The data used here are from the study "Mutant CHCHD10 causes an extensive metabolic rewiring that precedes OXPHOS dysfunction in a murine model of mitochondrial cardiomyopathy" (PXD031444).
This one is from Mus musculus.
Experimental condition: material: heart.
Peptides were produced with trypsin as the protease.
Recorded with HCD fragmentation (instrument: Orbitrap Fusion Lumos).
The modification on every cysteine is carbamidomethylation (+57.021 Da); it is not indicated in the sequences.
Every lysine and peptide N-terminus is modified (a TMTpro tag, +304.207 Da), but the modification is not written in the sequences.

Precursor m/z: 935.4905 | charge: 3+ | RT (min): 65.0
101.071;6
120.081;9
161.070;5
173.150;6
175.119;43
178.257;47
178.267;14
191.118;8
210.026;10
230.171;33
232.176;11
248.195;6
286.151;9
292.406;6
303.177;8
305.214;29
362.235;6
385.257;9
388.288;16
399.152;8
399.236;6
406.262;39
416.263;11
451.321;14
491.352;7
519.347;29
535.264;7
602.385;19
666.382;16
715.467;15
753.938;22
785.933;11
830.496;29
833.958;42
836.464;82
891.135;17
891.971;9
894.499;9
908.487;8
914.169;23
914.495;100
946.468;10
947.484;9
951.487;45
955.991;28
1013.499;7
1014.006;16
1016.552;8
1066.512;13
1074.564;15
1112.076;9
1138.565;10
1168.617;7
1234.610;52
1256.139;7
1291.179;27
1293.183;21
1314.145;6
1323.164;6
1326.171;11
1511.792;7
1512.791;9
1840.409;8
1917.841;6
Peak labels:
m/z 175.12: y1
m/z 303.18: y2
m/z 416.26: y3
m/z 836.46: y7
m/z 951.49: y8
m/z 1066.51: y9
m/z 1234.61: y11
m/z 833.96: y12^2+
m/z 955.99: y14^2+
m/z 1013.50: y15^2+
m/z 406.26: b1
m/z 519.35: b2
m/z 666.38: b3
m/z 894.50: b5
m/z 1138.57: b7
m/z 785.93: b8^2+
m/z 286.15: y2-NH3
m/z 399.24: y3-NH3
m/z 947.48: y14-NH3^2+
m/z 602.39: b3-CH4SO
m/z 715.47: b4-CH4SO
m/z 830.50: b5-CH4SO
m/z 1074.56: b7-CH4SO
m/z 491.35: a2
m/z 399.15: PADD internal
m/z 101.07: imm Q
m/z 305.21: intact tag
m/z 1014.01: y15^2+ M+1
Match: TLM(+15.99)LN(+0.98)EDKPADDYSAVLQR
Estimated confidence: 99%
Modified residues: oxidation on M3 and deamidation on N5; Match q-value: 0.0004; Protein: Sarcalumenin (Srl, Q7TQ48); Protein positions: 40-58; Protein's organism: Mus musculus; Order not shown by the fragments: E6-D7, P9-A10, Y13-V16